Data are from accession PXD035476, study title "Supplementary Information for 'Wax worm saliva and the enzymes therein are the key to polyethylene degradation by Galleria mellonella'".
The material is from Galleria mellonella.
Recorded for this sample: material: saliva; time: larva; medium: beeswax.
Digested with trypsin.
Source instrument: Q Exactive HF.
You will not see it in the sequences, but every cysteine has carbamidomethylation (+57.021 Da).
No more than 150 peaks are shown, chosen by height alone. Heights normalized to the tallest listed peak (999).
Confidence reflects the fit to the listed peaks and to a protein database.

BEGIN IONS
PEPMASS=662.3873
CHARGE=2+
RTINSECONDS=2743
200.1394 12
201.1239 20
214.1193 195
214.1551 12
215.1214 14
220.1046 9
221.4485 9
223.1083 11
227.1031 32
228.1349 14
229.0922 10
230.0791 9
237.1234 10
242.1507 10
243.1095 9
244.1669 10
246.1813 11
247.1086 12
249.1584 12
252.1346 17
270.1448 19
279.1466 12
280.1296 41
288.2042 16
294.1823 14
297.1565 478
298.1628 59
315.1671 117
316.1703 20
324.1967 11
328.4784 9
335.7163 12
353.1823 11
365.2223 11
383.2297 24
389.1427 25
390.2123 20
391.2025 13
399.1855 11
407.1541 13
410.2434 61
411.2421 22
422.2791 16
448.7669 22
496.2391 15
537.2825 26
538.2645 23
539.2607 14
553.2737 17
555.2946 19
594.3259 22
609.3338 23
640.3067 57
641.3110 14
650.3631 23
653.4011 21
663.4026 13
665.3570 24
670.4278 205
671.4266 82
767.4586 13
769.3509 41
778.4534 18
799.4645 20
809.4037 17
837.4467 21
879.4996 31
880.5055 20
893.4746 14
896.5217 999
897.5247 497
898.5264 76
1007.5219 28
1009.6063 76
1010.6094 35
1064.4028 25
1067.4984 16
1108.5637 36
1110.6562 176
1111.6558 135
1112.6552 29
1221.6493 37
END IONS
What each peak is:
288.2042 → y2
670.4278 → y6
335.7163 → y6++
799.4645 → y7
896.5217 → y8
448.7669 → y8++
1009.6063 → y9
1110.6562 → y10
214.1193 → b2
315.1671 → b3
653.4011 → y6-NH3
879.4996 → y8-NH3
297.1565 → b3-H2O
410.2434 → b4-H2O
201.1239 → internal VT
227.1031 → internal PE
252.1346 → internal PTA-H2O
270.1448 → internal PTA
383.2297 → internal PTAI
399.1855 → internal EPTA
496.2391 → internal PEPTA
215.1214 → b2 isotope
298.1628 → b3-H2O isotope
316.1703 → b3 isotope
671.4266 → y6 isotope
880.5055 → y8-NH3 isotope
897.5247 → y8 isotope
898.5264 → y8 2nd isotope
1010.6094 → y9 isotope
1111.6558 → y10 isotope
1112.6552 → y10 2nd isotope
Rank 1: NVTIPEPTAILR
Posterior probability: 0.99
Close rivals: none close
PTMs: none; Monoisotopic mass: 1322.7558 Da; Cleavages seen: 6 of 11; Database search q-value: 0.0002; Protein match: Spermine oxidase-like isoform X1 (LOC113510349, A0ABM3MB18); Organism: Galleria mellonella; Measured neutral mass: 1322.760 Da
Further peaks fit a co-eluting peptide: QLQNAIVLTNDLAGDKFK, 3+, precursor 663.37. Ions: b2 242.1507, y2 294.1823, y3 422.2791, y5 594.3259, y7 778.4534, y8 893.4746, y9 1007.5219, y10 1108.5637, y11 1221.6493